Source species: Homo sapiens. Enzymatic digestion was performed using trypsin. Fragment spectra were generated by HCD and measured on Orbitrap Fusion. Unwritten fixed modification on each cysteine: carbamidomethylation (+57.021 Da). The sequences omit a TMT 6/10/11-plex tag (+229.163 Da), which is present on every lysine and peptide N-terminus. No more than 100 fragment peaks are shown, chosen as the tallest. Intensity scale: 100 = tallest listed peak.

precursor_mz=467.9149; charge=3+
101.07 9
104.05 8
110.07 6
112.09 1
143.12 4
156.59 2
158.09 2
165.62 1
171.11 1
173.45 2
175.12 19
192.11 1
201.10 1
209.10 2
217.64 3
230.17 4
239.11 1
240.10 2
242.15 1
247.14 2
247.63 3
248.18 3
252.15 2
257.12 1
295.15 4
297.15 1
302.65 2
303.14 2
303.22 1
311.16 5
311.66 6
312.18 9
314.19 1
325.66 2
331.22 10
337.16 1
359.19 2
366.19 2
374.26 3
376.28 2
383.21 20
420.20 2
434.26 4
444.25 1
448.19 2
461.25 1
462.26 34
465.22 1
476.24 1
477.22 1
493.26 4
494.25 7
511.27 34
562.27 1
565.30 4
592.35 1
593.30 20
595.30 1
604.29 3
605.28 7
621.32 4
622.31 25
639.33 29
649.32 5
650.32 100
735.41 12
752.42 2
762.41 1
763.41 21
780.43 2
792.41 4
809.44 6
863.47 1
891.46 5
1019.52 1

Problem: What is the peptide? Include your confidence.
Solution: TMMGLQQAHR
Match confidence: very high, 99%

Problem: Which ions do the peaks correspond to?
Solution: 175.12 is y1 | 312.18 is y2 | 156.59 is y2(2+) | 383.21 is y3 | 192.11 is y3(2+) | 511.27 is y4 | 639.33 is y5 | 752.42 is y6 | 809.44 is y7 | 331.22 is b1 | 462.26 is b2 | 593.30 is b3 | 650.32 is b4 | 763.41 is b5 | 891.46 is b6 | 1019.52 is b7 | 158.09 is y1-17 | 295.15 is y2-17 | 366.19 is y3-17 | 493.26 is y4-18 | 494.25 is y4-17 | 247.63 is y4-17(2+) | 622.31 is y5-17 | 311.66 is y5-17(2+) | 792.41 is y7-17 | 444.25 is b2-18 | 303.22 is a1 | 434.26 is a2 | 565.30 is a3 | 735.41 is a5 | 863.47 is a6 | 143.12 is int GL-28 | 171.11 is int GL | 209.10 is int AH | 242.15 is int LQ | 257.12 is int QQ | 337.16 is int QAH | 465.22 is int QQAH | 101.07 is imm. Q | 104.05 is imm. M | 110.07 is imm. H | 112.09 is imm. R-17 | 230.17 is whole tag

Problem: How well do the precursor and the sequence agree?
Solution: Since the calculated m/z is 467.9146, the error works out to +0.6 ppm.

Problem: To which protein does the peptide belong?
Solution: Kinesin-like protein KIF9 (KIF9, Q9HAQ2), residues 780 to 789.

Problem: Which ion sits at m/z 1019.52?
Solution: The ion at m/z 1019.52 is b7, corresponding to the first 7 residues (TMMGLQQ), charge 1+.

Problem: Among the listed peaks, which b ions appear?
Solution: b1, b2, b3, b4, b5, b6 and b7.